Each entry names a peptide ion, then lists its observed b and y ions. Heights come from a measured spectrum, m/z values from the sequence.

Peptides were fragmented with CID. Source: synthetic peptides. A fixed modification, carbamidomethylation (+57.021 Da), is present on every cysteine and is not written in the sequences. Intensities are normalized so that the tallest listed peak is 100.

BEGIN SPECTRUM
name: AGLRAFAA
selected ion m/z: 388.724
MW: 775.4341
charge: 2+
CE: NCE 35
129.066 <2> = b2
161.092 <24> = y2
242.150 <2> = b3
308.160 <6> = y3
308.682 <7> = b6²⁺
324.695 <5> = y6²⁺
344.200 <100> = b7²⁺
353.206 <8> = y7²⁺
379.198 <16> = y4
398.251 <9> = b4
469.288 <17> = b5
535.299 <8> = y5
616.357 <63> = b6
648.383 <7> = y6
687.394 <76> = b7
705.404 <4> = y7
END SPECTRUM

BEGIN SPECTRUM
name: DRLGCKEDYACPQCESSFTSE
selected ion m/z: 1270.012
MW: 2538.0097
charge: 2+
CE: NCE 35
385.219 <2> = b3
442.241 <3> = b4
483.209 <1> = y4
602.271 <14> = b5
657.273 <4> = y6
730.366 <15> = b6
733.314 <1> = b12²⁺
786.315 <2> = y7
797.343 <3> = b13²⁺
859.409 <30> = b7
877.358 <7> = b14²⁺
941.879 <6> = b15²⁺
946.346 <13> = y8
969.380 <3> = y16²⁺
974.436 <95> = b8
985.396 <12> = b16²⁺
1028.911 <3> = b17²⁺
1049.395 <2> = y17²⁺
1074.404 <3> = y9
1077.906 <3> = y18²⁺
1102.446 <24> = b18²⁺
1134.448 <2> = y19²⁺
1137.499 <27> = b9
1152.970 <4> = b19²⁺
1171.457 <100> = y10
1208.536 <63> = b10
1331.488 <25> = y11
1368.567 <38> = b11
1402.525 <6> = y12
1465.620 <2> = b12
1565.588 <21> = y13
1593.678 <15> = b13
1680.615 <2> = y14
1753.709 <2> = b14
1882.752 <7> = b15
1937.753 <2> = y16
END SPECTRUM

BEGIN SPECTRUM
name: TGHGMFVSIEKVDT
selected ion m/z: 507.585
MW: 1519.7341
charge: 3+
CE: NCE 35
235.092 <6> = y2
296.135 <2> = b3
316.136 <3> = b6²⁺
334.161 <2> = y3
353.157 <29> = b4
365.671 <56> = b7²⁺
396.211 <48> = y7²⁺
409.187 <24> = b8²⁺
445.745 <11> = y8²⁺
462.256 <24> = y4
465.729 <26> = b9²⁺
484.197 <5> = b5
519.279 <2> = y9²⁺
530.250 <19> = b10²⁺
584.800 <1> = y10²⁺
591.298 <85> = y5
594.298 <8> = b11²⁺
613.310 <2> = y11²⁺
631.266 <17> = b6
643.832 <41> = b12²⁺
681.840 <1> = y12²⁺
701.345 <100> = b13²⁺
704.383 <26> = y6
710.350 <3> = y13²⁺
730.334 <49> = b7
791.415 <46> = y7
817.366 <16> = b8
930.450 <1> = b9
END SPECTRUM

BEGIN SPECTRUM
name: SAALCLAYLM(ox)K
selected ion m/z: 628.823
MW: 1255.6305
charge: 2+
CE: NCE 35
230.114 <12> = b3
294.148 <10> = y2
343.198 <13> = b4
407.232 <23> = y3
457.727 <4> = y7²⁺
503.228 <10> = b5
514.269 <12> = y8²⁺
549.788 <29> = y9²⁺
570.296 <100> = y4
616.312 <15> = b6
641.333 <32> = y5
687.349 <46> = b7
754.417 <24> = y6
850.413 <19> = b8
914.447 <57> = y7
963.497 <11> = b9
1027.531 <13> = y8
1098.569 <7> = y9
1110.532 <20> = b10
END SPECTRUM

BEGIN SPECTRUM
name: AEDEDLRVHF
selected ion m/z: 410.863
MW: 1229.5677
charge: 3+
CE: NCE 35
166.086 <1> = y1
201.087 <9> = b2
316.114 <2> = b3
336.203 <54> = y5²⁺
393.716 <1> = y6²⁺
458.238 <5> = y7²⁺
515.751 <100> = y8²⁺
533.252 <2> = b9²⁺
560.183 <10> = b5
580.273 <17> = y9²⁺
END SPECTRUM

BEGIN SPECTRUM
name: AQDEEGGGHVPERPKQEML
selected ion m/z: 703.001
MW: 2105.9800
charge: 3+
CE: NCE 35
200.103 <1> = b2
315.130 <3> = b3
444.173 <2> = b4
451.250 <1> = y7²⁺
564.298 <20> = y9²⁺
573.215 <2> = b5
613.832 <4> = y10²⁺
630.237 <1> = b6
648.339 <3> = y5
681.805 <5> = b13²⁺
739.383 <5> = y13²⁺
745.391 <1> = y6
767.893 <30> = y14²⁺
794.379 <2> = b15²⁺
832.415 <23> = y15²⁺
858.408 <1> = b16²⁺
881.338 <2> = b9
896.936 <20> = y16²⁺
901.492 <1> = y7
922.930 <5> = b17²⁺
954.449 <100> = y17²⁺
980.407 <8> = b10
988.450 <2> = b18²⁺
1127.588 <7> = y9
END SPECTRUM

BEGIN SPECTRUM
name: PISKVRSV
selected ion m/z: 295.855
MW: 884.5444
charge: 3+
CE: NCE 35
205.118 <4> = y2
211.144 <10> = b2
213.639 <4> = b4²⁺
230.648 <8> = y4²⁺
263.173 <62> = b5²⁺
338.211 <59> = y6²⁺
341.224 <3> = b6²⁺
361.219 <17> = y3
384.740 <7> = b7²⁺
394.753 <100> = y7²⁺
426.271 <4> = b4
460.288 <13> = y4
END SPECTRUM

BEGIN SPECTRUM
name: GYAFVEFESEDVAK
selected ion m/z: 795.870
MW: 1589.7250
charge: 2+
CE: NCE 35
292.129 <12> = b3
317.218 <2> = y3
432.245 <15> = y4
439.198 <15> = b4
538.266 <29> = b5
561.288 <13> = y5
648.320 <43> = y6
650.309 <13> = y11²⁺
667.309 <27> = b6
685.827 <10> = y12²⁺
767.359 <1> = y13²⁺
777.362 <40> = y7
814.377 <14> = b7
924.431 <63> = y8
943.420 <26> = b8
1030.452 <10> = b9
1053.474 <100> = y9
1152.542 <52> = y10
1159.494 <11> = b10
1274.521 <5> = b11
1299.610 <20> = y11
1370.647 <5> = y12
1373.590 <19> = b12
1444.627 <12> = b13
END SPECTRUM

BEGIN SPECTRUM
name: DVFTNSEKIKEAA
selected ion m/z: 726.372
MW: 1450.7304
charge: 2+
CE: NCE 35
215.103 <5> = b2
290.135 <3> = y3
330.208 <1> = y6²⁺
362.171 <12> = b3
418.230 <34> = y4
463.219 <11> = b4
495.267 <6> = y9²⁺
531.314 <15> = y5
545.791 <23> = y10²⁺
577.262 <3> = b5
581.809 <6> = b10²⁺
619.325 <100> = y11²⁺
646.330 <92> = b11²⁺
659.409 <28> = y6
664.294 <13> = b6
668.859 <34> = y12²⁺
681.849 <82> = b12²⁺
788.451 <12> = y7
793.336 <7> = b7
875.483 <23> = y8
921.431 <8> = b8
989.526 <25> = y9
1034.515 <62> = b9
1090.574 <25> = y10
1162.610 <31> = b10
1237.642 <10> = y11
1291.653 <2> = b11
END SPECTRUM

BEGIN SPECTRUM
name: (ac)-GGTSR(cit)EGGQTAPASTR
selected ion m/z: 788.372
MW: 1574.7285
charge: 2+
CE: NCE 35
276.167 <2> = y2
363.199 <6> = y3
502.226 <1> = b5
531.289 <100> = y5
602.326 <13> = y6
616.305 <1> = y12²⁺
631.268 <3> = b6
659.821 <3> = y13²⁺
688.290 <2> = b7
703.373 <9> = y7
738.856 <1> = y15²⁺
745.311 <4> = b8
831.432 <2> = y8
873.370 <6> = b9
888.453 <2> = y9
945.475 <8> = y10
974.417 <12> = b10
1045.454 <21> = b11
1074.517 <4> = y11
1213.544 <4> = b13
1300.576 <1> = b14
END SPECTRUM

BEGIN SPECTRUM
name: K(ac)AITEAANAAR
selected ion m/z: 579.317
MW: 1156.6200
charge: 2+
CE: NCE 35
175.119 <2> = y1
242.150 <28> = b2
246.156 <7> = y2
317.193 <8> = y3
355.234 <57> = b3
431.236 <18> = y4
456.282 <10> = b4
458.746 <2> = y9²⁺
494.265 <2> = y10²⁺
502.273 <25> = y5
573.310 <34> = y6
585.324 <2> = b5
656.361 <9> = b6
702.353 <34> = y7
727.398 <6> = b7
803.401 <100> = y8
841.441 <4> = b8
912.479 <5> = b9
916.485 <62> = y9
983.516 <5> = b10
987.522 <5> = y10
END SPECTRUM

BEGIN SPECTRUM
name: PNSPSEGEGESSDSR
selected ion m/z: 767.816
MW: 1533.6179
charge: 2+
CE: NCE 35
262.151 <62> = y2
299.135 <33> = b3
377.178 <4> = y3
396.188 <3> = b4
462.189 <2> = y9²⁺
464.210 <10> = y4
483.220 <2> = b5
526.710 <1> = y10²⁺
551.242 <47> = y5
570.226 <4> = y11²⁺
612.262 <19> = b6
618.752 <57> = y12²⁺
662.268 <59> = y13²⁺
669.284 <4> = b7
680.285 <13> = y6
719.290 <22> = y14²⁺
737.306 <88> = y7
798.326 <12> = b8
855.348 <2> = b9
866.349 <17> = y8
923.370 <93> = y9
984.391 <14> = b10
1052.413 <24> = y10
1071.422 <3> = b11
1139.445 <18> = y11
1158.455 <2> = b12
1236.497 <100> = y12
1273.481 <52> = b13
1323.530 <46> = y13
1360.514 <2> = b14
1437.572 <4> = y14
END SPECTRUM

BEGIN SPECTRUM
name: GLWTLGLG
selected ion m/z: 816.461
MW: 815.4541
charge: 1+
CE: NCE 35
458.240 <3> = b4
460.277 <3> = y5
571.324 <15> = b5
628.345 <16> = b6
646.356 <3> = y6
741.429 <100> = b7
END SPECTRUM

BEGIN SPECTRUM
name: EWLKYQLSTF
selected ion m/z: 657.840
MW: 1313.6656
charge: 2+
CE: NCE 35
267.134 <47> = y2
316.129 <12> = b2
354.166 <38> = y3
429.213 <12> = b3
467.250 <35> = y4
500.279 <6> = y8²⁺
557.308 <100> = b4
575.301 <21> = b9²⁺
593.319 <9> = y9²⁺
595.309 <24> = y5
720.372 <6> = b5
758.372 <53> = y6
848.430 <24> = b6
886.467 <50> = y7
961.514 <41> = b7
999.551 <32> = y8
1048.546 <24> = b8
1149.594 <6> = b9
END SPECTRUM